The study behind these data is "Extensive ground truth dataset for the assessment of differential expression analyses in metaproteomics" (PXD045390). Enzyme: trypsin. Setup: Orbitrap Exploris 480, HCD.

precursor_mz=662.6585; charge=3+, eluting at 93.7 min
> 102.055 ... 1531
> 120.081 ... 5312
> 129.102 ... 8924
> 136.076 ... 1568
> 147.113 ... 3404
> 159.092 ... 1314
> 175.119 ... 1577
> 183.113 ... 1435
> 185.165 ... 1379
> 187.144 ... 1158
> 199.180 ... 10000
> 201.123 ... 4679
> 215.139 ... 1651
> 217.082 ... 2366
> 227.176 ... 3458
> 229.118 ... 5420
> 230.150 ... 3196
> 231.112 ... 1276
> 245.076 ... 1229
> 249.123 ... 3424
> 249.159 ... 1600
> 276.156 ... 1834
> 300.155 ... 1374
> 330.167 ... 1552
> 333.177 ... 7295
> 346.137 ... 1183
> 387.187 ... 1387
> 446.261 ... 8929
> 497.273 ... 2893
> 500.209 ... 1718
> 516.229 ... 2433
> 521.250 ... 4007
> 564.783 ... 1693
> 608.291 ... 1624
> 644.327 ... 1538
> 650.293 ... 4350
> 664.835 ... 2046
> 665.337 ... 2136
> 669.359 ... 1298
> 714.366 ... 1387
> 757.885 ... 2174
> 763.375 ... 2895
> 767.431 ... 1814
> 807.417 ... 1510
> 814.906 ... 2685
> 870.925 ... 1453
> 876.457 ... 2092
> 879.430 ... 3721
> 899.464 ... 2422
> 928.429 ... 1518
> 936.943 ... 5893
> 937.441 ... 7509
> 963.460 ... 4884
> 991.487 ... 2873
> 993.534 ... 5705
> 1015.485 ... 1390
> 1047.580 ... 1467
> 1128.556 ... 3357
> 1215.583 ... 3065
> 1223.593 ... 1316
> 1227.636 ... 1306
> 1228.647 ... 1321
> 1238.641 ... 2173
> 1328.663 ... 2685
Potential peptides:
1. IDENSVLSHDLLEGSMAR | 0.99
Modified residues: none
Calculated mass: 1984.9524 Da
Mass error: +0.6 ppm
Backbone bonds with an ion: 14 of 17
Observed mass: 1984.954 Da
Residues whose order the peaks leave open: G14-A17
Explained peaks: 102.055: immonium E; 175.119: y1; 201.123: a2; 229.118: b2; 300.155: LEG internal; 330.167: a3; 387.187: LEGS internal; 521.250: y5; 564.783: y10^2; 608.291: y11^2; 650.293: y6; 664.835: y12^2; 665.337: y12^2 isotope; 714.366: y13^2; 757.885: y14^2; 763.375: y7; 814.906: y15^2; 876.457: y8; 879.430: y16^2; 928.429: y17-17^2; 936.943: y17^2; 937.441: y17^2 isotope; 991.487: y9; 1128.556: y10; 1215.583: y11; 1223.593: b11; 1328.663: y12